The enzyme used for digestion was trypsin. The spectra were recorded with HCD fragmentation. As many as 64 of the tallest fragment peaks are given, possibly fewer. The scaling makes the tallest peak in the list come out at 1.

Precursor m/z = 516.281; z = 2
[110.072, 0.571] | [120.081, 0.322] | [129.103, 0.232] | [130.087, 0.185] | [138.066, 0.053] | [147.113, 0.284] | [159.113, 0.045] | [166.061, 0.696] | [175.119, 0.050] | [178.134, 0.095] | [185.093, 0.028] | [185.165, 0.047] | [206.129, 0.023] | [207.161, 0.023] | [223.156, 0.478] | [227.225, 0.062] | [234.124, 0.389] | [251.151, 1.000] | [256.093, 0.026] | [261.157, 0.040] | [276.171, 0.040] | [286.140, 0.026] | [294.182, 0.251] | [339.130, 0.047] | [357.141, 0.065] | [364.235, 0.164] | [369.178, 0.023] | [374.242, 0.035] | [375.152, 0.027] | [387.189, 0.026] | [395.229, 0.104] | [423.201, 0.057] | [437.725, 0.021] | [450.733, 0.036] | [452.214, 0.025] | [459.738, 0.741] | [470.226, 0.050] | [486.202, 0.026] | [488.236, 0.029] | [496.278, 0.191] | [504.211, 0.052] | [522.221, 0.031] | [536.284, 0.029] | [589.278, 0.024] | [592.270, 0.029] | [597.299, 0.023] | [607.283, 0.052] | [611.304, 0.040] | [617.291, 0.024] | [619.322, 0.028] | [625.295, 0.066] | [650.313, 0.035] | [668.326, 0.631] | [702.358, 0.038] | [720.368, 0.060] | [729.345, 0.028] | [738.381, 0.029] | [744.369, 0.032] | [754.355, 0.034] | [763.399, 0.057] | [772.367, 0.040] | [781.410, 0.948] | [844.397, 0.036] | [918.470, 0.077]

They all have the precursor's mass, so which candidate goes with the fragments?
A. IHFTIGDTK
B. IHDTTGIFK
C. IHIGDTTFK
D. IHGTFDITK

Select C (IHIGDTTFK).

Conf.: 0.99
Marked peaks: 110.072 -> H immonium, 120.081 -> F immonium, 129.103 -> y1-H2O, 130.087 -> y1-NH3, 147.113 -> y1, 223.156 -> a2, 251.151 -> b2, 276.171 -> y2-H2O, 286.140 -> int IGD, 294.182 -> y2, 364.235 -> b3, 375.152 -> int GDTT, 387.189 -> int IGDT, 395.229 -> y3, 423.201 -> int HIGD, 450.733 -> y8-H2O(2+), 459.738 -> y8(2+), 496.278 -> y4, 536.284 -> b5, 611.304 -> y5, 619.322 -> b6-H2O, 650.313 -> y6-H2O, 668.326 -> y6, 720.368 -> b7-H2O, 738.381 -> b7, 763.399 -> y7-H2O, 781.410 -> y7, 918.470 -> y8